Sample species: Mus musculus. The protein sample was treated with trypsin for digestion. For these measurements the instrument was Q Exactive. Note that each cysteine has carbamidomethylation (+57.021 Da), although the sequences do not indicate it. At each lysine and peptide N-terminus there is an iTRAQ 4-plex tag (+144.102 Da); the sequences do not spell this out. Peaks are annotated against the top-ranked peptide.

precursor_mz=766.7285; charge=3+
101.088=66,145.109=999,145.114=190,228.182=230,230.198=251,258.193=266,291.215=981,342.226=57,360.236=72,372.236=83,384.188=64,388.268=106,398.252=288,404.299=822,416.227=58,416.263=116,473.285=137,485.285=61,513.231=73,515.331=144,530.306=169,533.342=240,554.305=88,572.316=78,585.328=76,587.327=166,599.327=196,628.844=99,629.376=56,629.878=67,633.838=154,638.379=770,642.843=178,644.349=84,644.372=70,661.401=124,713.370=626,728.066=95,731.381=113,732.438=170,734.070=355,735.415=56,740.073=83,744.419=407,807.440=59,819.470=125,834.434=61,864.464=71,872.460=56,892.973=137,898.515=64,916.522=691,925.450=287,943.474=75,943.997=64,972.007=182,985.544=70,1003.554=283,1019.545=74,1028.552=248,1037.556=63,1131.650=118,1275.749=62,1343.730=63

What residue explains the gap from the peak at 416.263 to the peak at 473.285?
That is a gap of 57.022, so it matches glycine (G) (residue mass 57.021).

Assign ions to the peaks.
{"y1": 291.215, "y2": 404.299, "y3": 533.342, "y4": 661.401, "y5": 732.438, "y6": 819.470, "y7": 916.522, "y8": 1003.554, "y9": 1275.749, "y9^2+": 638.379, "y11^2+": 744.419, "b1": 258.193, "b3": 416.263, "b4": 473.285, "b5": 530.306, "b6": 587.327, "b7": 644.349, "y3-H2O": 515.331, "y4-NH3": 644.372, "y7-H2O": 898.515, "y8-H2O": 985.544, "y9-H2O^2+": 629.376, "y11-H2O^2+": 735.415, "y13-H3PO4^2+": 807.440, "y15-H3PO4^2+": 864.464, "y16-H3PO4^2+": 892.973, "y18-H3PO4^2+": 972.007, "b3-H2O": 398.252, "b8-H3PO4": 713.370, "b10-H3PO4": 925.450, "b11-H3PO4^2+": 599.327, "b12-H3PO4^2+": 642.843, "b16-H3PO4^2+": 834.434, "a1": 230.198, "a3": 388.268, "precursor-H3PO4^3+": 734.070, "internal KS-H2O": 342.226, "internal KS": 360.236, "internal PSAQ": 384.188, "internal PDK": 485.285, "internal PSAQE": 513.231, "internal PDKS": 572.316, "intact tag": 145.109, "y9-H2O^2+ isotope": 629.878}

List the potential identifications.
LGTGGGGS(ph)PDKSPSAQELK - 0.99

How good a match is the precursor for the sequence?
The expected m/z is 766.7283, making the error +0.3 ppm.

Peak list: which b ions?
b1, b3, b4, b5, b6 and b7.